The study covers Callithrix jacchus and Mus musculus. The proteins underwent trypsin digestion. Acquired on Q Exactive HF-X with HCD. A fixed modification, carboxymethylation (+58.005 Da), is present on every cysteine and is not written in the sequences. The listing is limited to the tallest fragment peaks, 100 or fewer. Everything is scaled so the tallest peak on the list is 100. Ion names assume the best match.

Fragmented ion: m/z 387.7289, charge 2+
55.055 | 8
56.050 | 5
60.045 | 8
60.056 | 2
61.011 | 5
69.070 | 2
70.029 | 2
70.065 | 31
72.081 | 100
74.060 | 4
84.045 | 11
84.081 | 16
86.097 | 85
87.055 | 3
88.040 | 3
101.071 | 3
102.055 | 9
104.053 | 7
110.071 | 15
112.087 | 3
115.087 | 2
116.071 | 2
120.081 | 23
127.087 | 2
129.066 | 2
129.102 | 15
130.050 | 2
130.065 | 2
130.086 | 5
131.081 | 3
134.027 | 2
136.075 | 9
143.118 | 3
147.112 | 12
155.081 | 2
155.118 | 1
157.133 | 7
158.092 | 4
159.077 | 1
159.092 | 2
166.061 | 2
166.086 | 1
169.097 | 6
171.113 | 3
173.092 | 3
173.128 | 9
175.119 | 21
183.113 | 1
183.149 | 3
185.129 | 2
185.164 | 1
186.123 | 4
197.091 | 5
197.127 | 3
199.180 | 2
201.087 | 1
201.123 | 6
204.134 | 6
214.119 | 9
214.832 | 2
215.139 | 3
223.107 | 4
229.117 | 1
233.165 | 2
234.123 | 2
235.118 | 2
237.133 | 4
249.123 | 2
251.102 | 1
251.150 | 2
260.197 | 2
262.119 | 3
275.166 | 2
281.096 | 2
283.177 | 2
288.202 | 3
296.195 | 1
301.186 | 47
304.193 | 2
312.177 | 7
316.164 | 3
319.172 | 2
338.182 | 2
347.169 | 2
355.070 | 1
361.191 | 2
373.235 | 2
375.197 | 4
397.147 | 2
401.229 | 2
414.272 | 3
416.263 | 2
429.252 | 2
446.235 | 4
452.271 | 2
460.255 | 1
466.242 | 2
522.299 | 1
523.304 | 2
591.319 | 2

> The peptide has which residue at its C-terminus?
The residue is lysine (K).

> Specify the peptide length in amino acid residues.
Number of residues: 7.

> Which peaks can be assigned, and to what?
m/z 147.112: y1 +K
m/z 204.134: y2 +G
m/z 301.186: y3 +P
m/z 414.272: y4 +I
m/z 214.119: b2 +VN
m/z 361.191: b3 +F
m/z 129.102: y1-H2O
m/z 130.086: y1-NH3
m/z 283.177: y3-H2O
m/z 197.091: b2-NH3
m/z 186.123: a2
m/z 127.087: int. PG-CO
m/z 155.081: int. PG
m/z 234.123: int. NF-CO
m/z 262.119: int. NF
m/z 70.065: immonium P
m/z 72.081: immonium V
m/z 84.081: immonium K-NH3
m/z 86.097: immonium L/I
m/z 87.055: immonium N
m/z 120.081: immonium F

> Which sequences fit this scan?
VNFIPGK
P(correct): 0.90

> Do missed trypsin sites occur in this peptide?
No site was missed.

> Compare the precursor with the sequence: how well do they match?
Theoretical m/z = 387.7291, thus error = -0.4 ppm.

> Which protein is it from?
AFG3 like matrix AAA peptidase subunit 2 (AFG3L2, F7I3C6, Callithrix jacchus), residues 199 to 205.

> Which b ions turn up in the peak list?
b2 and b3.